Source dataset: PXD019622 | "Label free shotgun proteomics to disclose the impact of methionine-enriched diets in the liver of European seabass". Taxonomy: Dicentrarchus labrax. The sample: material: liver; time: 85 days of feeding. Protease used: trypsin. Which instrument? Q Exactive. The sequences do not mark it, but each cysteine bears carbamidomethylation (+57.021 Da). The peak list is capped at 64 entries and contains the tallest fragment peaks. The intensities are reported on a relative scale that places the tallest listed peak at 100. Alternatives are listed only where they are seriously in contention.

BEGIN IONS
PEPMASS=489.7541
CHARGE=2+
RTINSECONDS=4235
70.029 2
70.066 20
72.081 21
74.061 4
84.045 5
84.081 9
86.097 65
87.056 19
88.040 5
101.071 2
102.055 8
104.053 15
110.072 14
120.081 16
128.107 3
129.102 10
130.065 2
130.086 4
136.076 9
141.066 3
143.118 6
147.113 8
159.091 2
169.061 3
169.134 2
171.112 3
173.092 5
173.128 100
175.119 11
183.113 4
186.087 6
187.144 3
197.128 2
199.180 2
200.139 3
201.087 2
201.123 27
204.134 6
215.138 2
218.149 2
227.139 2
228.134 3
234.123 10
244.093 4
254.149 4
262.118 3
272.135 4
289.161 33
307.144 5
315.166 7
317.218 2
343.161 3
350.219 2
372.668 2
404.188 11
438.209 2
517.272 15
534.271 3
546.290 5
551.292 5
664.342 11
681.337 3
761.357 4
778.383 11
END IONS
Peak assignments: 175.119 [y1 +R]; 289.161 [y2 +N]; 404.188 [y3 +D]; 517.272 [y4 +L]; 664.342 [y5 +F]; 778.383 [y6 +N]; 201.123 [b2 +SL]; 315.166 [b3 +N]; 272.135 [y2-NH3]; 761.357 [y6-NH3]; 183.113 [b2-H2O]; 173.128 [a2]; 200.139 [int(LN-CO)]; 228.134 [int(LN)]; 234.123 [int(NF-CO)]; 262.118 [int(NF)]; 343.161 [int(LDN)]; 86.097 [immonium L/I]; 87.056 [immonium N]; 88.040 [immonium D]; 120.081 [immonium F]
ID: SLNFLDNR
P(correct): 99%
Molecular formula: C42H67N13O14 | Calculated mass: 977.4930 Da | Precursor error: +0.6 ppm | Bonds covered: 6 of 7